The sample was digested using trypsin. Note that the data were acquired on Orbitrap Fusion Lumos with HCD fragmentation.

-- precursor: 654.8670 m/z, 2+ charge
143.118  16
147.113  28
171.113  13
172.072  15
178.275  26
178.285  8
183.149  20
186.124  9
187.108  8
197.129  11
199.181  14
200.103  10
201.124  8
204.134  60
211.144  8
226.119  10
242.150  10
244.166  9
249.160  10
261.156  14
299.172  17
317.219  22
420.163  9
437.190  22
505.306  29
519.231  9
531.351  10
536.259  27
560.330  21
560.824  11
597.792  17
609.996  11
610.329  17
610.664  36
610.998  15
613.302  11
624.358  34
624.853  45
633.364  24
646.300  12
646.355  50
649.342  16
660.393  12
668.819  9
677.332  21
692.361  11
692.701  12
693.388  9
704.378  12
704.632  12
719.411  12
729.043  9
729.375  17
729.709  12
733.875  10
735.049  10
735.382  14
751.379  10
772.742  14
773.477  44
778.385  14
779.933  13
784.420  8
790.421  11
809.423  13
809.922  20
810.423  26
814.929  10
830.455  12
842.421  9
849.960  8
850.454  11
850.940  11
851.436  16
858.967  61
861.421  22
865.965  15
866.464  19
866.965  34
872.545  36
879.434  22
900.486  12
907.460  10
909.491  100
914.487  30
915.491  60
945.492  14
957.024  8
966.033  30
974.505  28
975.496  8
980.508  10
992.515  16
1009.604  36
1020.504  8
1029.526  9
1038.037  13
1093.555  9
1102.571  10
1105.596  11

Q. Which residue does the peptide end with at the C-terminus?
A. Lysine [K].

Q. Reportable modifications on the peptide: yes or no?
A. The answer is yes: carbamylation on the N-terminus.

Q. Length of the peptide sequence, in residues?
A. 11 residues in total.

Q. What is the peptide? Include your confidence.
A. (+43.01)-QQHVIETLIGK
Confidence in the match: good
Lower-ranked matches: none

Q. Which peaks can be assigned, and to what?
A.
147.11	y1
172.07	b1
186.12	y2-H2O
187.11	y2-NH3
204.13	y2
317.22	y3
420.16	b3-NH3
437.19	b3
505.31	y9++
519.23	b4-NH3
531.35	y5
536.26	b4
560.33	y10-H2O++
560.82	y10-NH3++
646.36	p-NH3++
649.34	b5
660.39	y6
773.48	y7
778.39	b6
851.44	a7
861.42	b7-H2O
872.55	y8
879.43	b7
974.51	b8-H2O
975.50	b8-NH3
992.52	b8
1009.60	y9
1105.60	b9

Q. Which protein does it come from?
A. T-complex protein 1 subunit epsilon (CCT5, P48643, Homo sapiens), residues 503 to 513.